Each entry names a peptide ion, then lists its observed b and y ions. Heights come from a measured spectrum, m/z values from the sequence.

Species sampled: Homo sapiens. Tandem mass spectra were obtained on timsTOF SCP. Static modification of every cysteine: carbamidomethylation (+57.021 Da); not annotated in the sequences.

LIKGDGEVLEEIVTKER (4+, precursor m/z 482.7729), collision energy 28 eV
(357.195 : 55) b7²⁺
(432.257 : 50) y3
(437.753 : 29) y7²⁺
(502.275 : 23) y8²⁺
(527.319 : 40) b5
(533.304 : 32) y4
(558.817 : 37) y9²⁺
(584.340 : 100) b6
(608.351 : 54) y10²⁺
(632.373 : 55) y5
(713.383 : 43) b7
(745.457 : 43) y6
(812.451 : 26) b8
(874.499 : 8) y7
(1003.542 : 20) y8

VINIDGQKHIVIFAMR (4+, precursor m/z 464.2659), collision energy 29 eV
(306.159 : 100) y2
(327.203 : 24) b3
(377.197 : 74) y3
(493.784 : 71) y8²⁺
(524.265 : 62) y4
(637.349 : 77) y5
(707.885 : 14) y12²⁺
(736.417 : 38) y6
(849.502 : 10) y7

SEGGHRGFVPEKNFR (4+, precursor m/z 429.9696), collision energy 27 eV
(217.082 : 9) b2
(274.103 : 4) b3
(282.666 : 11) y4²⁺
(322.187 : 33) y2
(331.125 : 10) b4
(341.157 : 9) b7²⁺
(347.188 : 9) y5²⁺
(395.714 : 56) y6²⁺
(414.691 : 12) b8²⁺
(436.230 : 94) y3
(445.248 : 6) y7²⁺
(464.225 : 14) b9²⁺
(468.184 : 5) b5
(547.293 : 13) y9²⁺
(564.325 : 66) y4
(577.273 : 8) b11²⁺
(624.285 : 6) b6
(625.344 : 6) y10²⁺
(641.320 : 4) b12²⁺
(681.306 : 3) b7
(693.368 : 58) y5
(693.873 : 7) y11²⁺
(698.342 : 4) b13²⁺
(722.384 : 14) y12²⁺
(750.895 : 7) y13²⁺
(790.421 : 100) y6
(815.416 : 5) y14²⁺
(828.375 : 16) b8
(889.489 : 4) y7
(927.443 : 7) b9
(1036.557 : 1) y8
(1093.579 : 4) y9

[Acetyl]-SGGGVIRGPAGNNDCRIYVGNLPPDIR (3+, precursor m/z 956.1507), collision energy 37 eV
(288.203 : 100) y2
(301.114 : 96) b4
(513.267 : 26) b6
(597.336 : 33) y5
(710.420 : 33) y6
(786.919 : 50) y13²⁺
(894.479 : 18) b10
(951.501 : 35) b11
(958.476 : 8) y16²⁺
(1065.544 : 32) b12
(1079.016 : 38) b21²⁺
(1099.542 : 34) y20²⁺
(1290.125 : 23) b25²⁺

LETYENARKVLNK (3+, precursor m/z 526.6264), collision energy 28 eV
(243.134 : 25) b2
(261.156 : 23) y2
(344.182 : 13) b3
(374.240 : 40) y3
(414.774 : 54) y7²⁺
(471.796 : 53) y8²⁺
(473.308 : 22) y4
(489.238 : 11) b8²⁺
(536.317 : 26) y9²⁺
(553.285 : 34) b9²⁺
(601.403 : 29) y5
(617.849 : 100) y10²⁺
(659.362 : 31) b11²⁺
(668.373 : 51) y11²⁺
(716.383 : 20) b12²⁺
(732.894 : 63) y12²⁺
(757.504 : 20) y6
(828.541 : 21) y7
(942.584 : 22) y8
(1071.627 : 38) y9
(1105.564 : 10) b9

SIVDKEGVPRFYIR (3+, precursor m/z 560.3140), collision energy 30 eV
(300.192 : 27) b3
(365.193 : 30) b7²⁺
(426.248 : 21) y6²⁺
(475.782 : 26) y7²⁺
(504.293 : 32) y8²⁺
(568.814 : 40) y9²⁺
(598.335 : 27) y4
(614.838 : 21) b11²⁺
(632.862 : 41) y10²⁺
(672.356 : 38) b6
(690.375 : 90) y11²⁺
(696.370 : 15) b12²⁺
(729.378 : 14) b7
(739.909 : 100) y12²⁺
(752.912 : 16) b13²⁺
(796.451 : 22) y13²⁺

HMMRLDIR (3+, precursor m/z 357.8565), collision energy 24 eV
(269.107 : 13) b2
(288.203 : 45) y2
(336.711 : 15) y5²⁺
(392.683 : 100) b6²⁺
(402.231 : 67) y6²⁺
(403.230 : 65) y3
(467.752 : 53) y7²⁺
(516.314 : 12) y4

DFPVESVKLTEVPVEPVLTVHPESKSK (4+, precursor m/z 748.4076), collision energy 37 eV
(234.145 : 39) y2
(263.103 : 57) b2
(338.187 : 71) y6²⁺
(360.155 : 62) b3
(362.240 : 37) y3
(406.717 : 41) y7²⁺
(449.272 : 89) y4
(456.251 : 9) y8²⁺
(459.224 : 48) b4
(563.317 : 29) y10²⁺
(578.314 : 45) y5
(588.266 : 77) b5
(612.851 : 49) y11²⁺
(661.377 : 61) y12²⁺
(672.856 : 45) b12²⁺
(675.298 : 25) b6
(675.367 : 100) y6
(721.382 : 59) b13²⁺
(725.899 : 93) y13²⁺
(774.367 : 32) b7
(775.433 : 48) y14²⁺
(812.426 : 42) y7
(823.959 : 58) y15²⁺
(883.964 : 73) b16²⁺
(911.495 : 39) y8
(1012.542 : 16) y9
(1015.546 : 45) b9
(1245.636 : 22) b11
(1450.790 : 17) y13

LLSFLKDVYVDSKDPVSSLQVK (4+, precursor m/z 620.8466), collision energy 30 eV
(246.181 : 67) y2
(374.240 : 20) y3
(409.245 : 100) b7²⁺
(574.356 : 16) y5
(574.360 : 48) b5
(594.335 : 35) y11²⁺
(651.849 : 37) y12²⁺
(661.388 : 43) y6
(701.383 : 78) y13²⁺
(817.482 : 48) b7
(857.509 : 18) y8
(860.961 : 42) b15²⁺
(916.550 : 71) b8
(972.536 : 17) y9
(1100.631 : 17) y10
(1302.690 : 7) y12

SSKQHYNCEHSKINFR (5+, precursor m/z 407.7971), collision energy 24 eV
(322.187 : 65) y2
(436.230 : 53) y3
(503.214 : 100) b8²⁺
(549.314 : 81) y4
(568.284 : 41) b5
(652.812 : 59) y10²⁺
(764.441 : 31) y6
(901.500 : 25) y7

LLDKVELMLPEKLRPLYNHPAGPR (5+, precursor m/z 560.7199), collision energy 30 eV
(227.175 : 48) b2
(249.145 : 100) y5²⁺
(329.193 : 63) y3
(342.202 : 40) b3
(374.696 : 45) y7²⁺
(400.230 : 96) y4
(470.297 : 50) b4
(471.770 : 55) b8²⁺
(497.283 : 32) y5
(512.770 : 46) y9²⁺
(569.366 : 53) b5
(634.342 : 19) y6
(695.889 : 20) y12²⁺
(698.408 : 28) b6
(705.407 : 36) b12²⁺
(748.385 : 64) y7
(759.936 : 25) y13²⁺
(811.492 : 48) b7
(824.458 : 45) y14²⁺
(872.984 : 41) y15²⁺
(929.526 : 23) y16²⁺
(942.533 : 7) b8
(1024.532 : 14) y9
(1083.621 : 33) b18²⁺
(1121.585 : 19) y10

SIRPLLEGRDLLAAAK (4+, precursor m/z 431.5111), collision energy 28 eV
(218.150 : 99) y2
(357.224 : 41) b3
(360.224 : 38) y4
(454.277 : 62) b4
(511.809 : 100) b9²⁺
(522.296 : 95) y10²⁺
(567.361 : 81) b5
(569.322 : 81) b10²⁺
(578.838 : 92) y11²⁺
(682.406 : 96) b12²⁺

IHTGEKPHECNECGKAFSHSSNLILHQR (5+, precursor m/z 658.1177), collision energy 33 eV
(220.622 : 50) y3²⁺
(251.150 : 28) b2
(303.178 : 96) y2
(440.236 : 20) y3
(534.301 : 48) y9²⁺
(553.320 : 100) y4
(602.831 : 25) y10²⁺
(646.347 : 28) y11²⁺
(666.405 : 12) y5
(719.881 : 29) y12²⁺
(755.400 : 27) y13²⁺
(763.410 : 5) b7
(779.489 : 33) y6
(796.833 : 36) b13²⁺
(825.343 : 27) b14²⁺
(847.958 : 30) y15²⁺
(893.532 : 20) y7
(927.973 : 28) y16²⁺
(980.564 : 30) y8
(1509.792 : 12) y13